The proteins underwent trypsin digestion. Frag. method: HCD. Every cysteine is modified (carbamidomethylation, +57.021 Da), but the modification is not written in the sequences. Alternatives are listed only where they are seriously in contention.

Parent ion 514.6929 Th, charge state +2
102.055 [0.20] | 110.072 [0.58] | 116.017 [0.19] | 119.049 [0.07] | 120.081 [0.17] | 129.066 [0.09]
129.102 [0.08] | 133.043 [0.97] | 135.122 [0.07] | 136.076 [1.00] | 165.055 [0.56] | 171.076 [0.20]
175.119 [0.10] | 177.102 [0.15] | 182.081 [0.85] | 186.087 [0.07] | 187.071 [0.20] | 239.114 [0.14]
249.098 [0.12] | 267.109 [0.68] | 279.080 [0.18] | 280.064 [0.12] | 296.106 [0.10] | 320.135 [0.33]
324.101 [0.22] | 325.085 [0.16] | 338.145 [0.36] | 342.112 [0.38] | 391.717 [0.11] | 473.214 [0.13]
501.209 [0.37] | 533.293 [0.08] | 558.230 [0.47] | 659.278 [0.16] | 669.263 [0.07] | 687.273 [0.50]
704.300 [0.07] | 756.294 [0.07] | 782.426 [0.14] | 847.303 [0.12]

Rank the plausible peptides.
HEAYGECY - 99%

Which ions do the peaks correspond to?
102.055 -> imm E; 110.072 -> imm H; 133.043 -> imm C(cam); 136.076 -> imm Y; 182.081 -> y1; 187.071 -> GE internal; 239.114 -> a2; 249.098 -> b2-18; 267.109 -> b2; 320.135 -> b3-18; 324.101 -> y2-18; 338.145 -> b3; 342.112 -> y2; 473.214 -> a4; 501.209 -> b4; 558.230 -> b5; 659.278 -> a6; 669.263 -> b6-18; 687.273 -> b6; 847.303 -> b7

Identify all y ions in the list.
y1 and y2.

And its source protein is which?
Collagen alpha-2(VI) chain (Col6a2, Q02788), residues 255 to 262.